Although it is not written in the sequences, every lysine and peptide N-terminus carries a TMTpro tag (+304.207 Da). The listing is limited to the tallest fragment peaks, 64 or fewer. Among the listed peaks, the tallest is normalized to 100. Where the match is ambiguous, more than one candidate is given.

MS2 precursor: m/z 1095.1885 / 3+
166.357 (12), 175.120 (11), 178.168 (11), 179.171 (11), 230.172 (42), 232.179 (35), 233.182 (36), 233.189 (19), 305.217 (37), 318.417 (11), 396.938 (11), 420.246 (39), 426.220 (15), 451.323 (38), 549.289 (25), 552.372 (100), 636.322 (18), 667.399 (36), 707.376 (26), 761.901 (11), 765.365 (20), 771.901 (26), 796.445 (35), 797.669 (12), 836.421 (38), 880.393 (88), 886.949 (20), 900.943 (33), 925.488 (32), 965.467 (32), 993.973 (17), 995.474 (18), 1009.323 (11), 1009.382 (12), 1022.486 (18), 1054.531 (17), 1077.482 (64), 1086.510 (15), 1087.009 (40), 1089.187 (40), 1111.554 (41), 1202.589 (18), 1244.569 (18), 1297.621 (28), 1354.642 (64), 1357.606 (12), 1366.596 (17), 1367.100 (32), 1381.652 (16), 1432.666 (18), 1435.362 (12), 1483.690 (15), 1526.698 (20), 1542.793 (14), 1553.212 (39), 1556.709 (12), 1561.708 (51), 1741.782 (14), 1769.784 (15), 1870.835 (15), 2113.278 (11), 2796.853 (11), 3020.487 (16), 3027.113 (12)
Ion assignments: 451.323 [y1 +K]; 552.372 [y2 +T]; 667.399 [y3 +D]; 796.445 [y4 +E]; 925.488 [y5 +E]; 1054.531 [y6 +E]; 1111.554 [y7 +G]; 1297.621 [y9 +GE]; 1354.642 [y10 +G]; 1483.690 [y11 +E]; 1741.782 [y13 +EE]; 1202.589 [y16(2+) +TKE]; 1432.666 [y20(2+)]; 420.246 [b1 +D]; 549.289 [b2 +E]; 636.322 [b3 +S]; 765.365 [b4 +E]; 880.393 [b5 +D]; 707.376 [b7(2+) +TK]; 1542.793 [b8 +E]; 771.901 [b8(2+)]; 836.421 [b9(2+) +E]; 900.943 [b10(2+) +E]; 965.467 [b11(2+) +E]; 993.973 [b12(2+) +G]; 1022.486 [b13(2+) +G]; 1087.009 [b14(2+) +E]; 1244.569 [b17(2+) +GEE]; 1366.596 [b19(2+) +ED]; 1357.606 [b19-18(2+)]; 1089.187 [p-18(3+)]; 305.217 [whole tag]; 1367.100 [b19(2+) M+1]
First choice: DESEDTKEEEEGGEGEEEDTK (0.99)
Mods: only the fixed ones
Elemental formula: C115[13C]21H214N26[15N]6O60
Theoretical neutral mass: 3282.5205 Da
Intensity explained: 63%
Bond coverage: 19 of 20
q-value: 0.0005
Protein: Neurofilament light polypeptide (Nefl, P08551)
Protein positions: 501-521
Organism: Mus musculus
Neutral mass: 3282.544 Da
Order taken from the database: T6-K7

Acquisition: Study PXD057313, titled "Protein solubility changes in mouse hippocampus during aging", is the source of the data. Species of origin: Mus musculus. Recorded for this sample: run type: fraction series; material: hippocampus; fraction: 9. The peptides come from proteins digested with trypsin. The measurements used Orbitrap Exploris 480 as the mass spectrometer and HCD for fragmentation.